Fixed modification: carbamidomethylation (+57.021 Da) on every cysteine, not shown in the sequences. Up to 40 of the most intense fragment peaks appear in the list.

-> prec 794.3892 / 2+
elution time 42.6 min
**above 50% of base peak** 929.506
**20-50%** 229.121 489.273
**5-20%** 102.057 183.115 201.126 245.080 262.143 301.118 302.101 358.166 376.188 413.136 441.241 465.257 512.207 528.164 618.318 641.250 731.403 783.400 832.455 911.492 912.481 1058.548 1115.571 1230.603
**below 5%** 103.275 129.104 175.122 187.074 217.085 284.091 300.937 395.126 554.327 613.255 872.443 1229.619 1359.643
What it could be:
- LDEN[Deamidated]GEPTLELNDK, 95%
Modified residues: deamidation on N4; Calculated monoisotopic mass: 1586.7312 Da; Explained intensity: 85%; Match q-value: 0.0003; Measured neutral mass: 1586.764 Da
Assigned peaks:
929.506 y8
229.121 b2
489.273 y4
618.318 y5
201.126 a2
376.188 y3
1115.571 y10
1230.603 y11
245.080 int. DE
358.166 b3
465.257 y8^2
731.403 y6
441.241 int. EPTL
102.057 imm E
641.250 b6-H2O
262.143 y2
912.481 y8-NH3
302.101 int. EN[Deamidated]G
1058.548 y9
911.492 y8-H2O
832.455 y7
512.207 b5-H2O
284.091 int. EN[Deamidated]G-H2O
554.327 int. PTLEL
187.074 int. GE
129.104 y1-H2O
1359.643 y12
217.085 int. DE-CO

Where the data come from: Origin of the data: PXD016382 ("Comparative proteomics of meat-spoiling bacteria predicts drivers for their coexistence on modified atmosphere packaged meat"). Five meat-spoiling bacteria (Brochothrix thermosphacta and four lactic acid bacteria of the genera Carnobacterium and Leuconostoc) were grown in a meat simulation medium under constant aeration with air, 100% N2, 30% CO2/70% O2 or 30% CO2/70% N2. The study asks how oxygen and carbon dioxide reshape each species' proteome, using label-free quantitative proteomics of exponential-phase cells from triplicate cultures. The digesting enzyme was trypsin. Mass spectrometer Q Exactive HF-X, fragmentation HCD.